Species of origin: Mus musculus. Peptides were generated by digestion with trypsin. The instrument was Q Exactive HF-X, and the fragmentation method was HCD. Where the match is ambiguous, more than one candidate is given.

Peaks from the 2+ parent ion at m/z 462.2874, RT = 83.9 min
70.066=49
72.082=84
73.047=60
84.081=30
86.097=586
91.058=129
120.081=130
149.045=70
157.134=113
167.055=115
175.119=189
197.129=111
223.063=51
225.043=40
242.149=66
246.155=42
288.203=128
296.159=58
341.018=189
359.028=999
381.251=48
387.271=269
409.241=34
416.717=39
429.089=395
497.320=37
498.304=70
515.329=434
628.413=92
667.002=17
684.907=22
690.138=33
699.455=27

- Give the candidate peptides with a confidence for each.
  {"[Gln->pyro-Glu]-QLALQVLR": 0.99}

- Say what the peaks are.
  72.082 = Imm-V; 86.097 = Imm-L/I; 175.119 = y1; 197.129 = a2; 242.149 = LQ internal; 288.203 = y2; 296.159 = b3; 381.251 = a4; 387.271 = y3; 409.241 = b4; 497.320 = y4-H2O; 498.304 = y4-NH3; 515.329 = y4; 628.413 = y5; 699.455 = y6

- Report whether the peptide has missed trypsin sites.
  Count: 0.

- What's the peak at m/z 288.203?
  The peak at m/z 288.203 belongs to y2, i.e. the last 2 residues (LR), charge 1+.

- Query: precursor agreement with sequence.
  m/z (calc) = 462.2873; error = +0.3 ppm.

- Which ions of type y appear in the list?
  y1, y2, y3, y4, y5 and y6.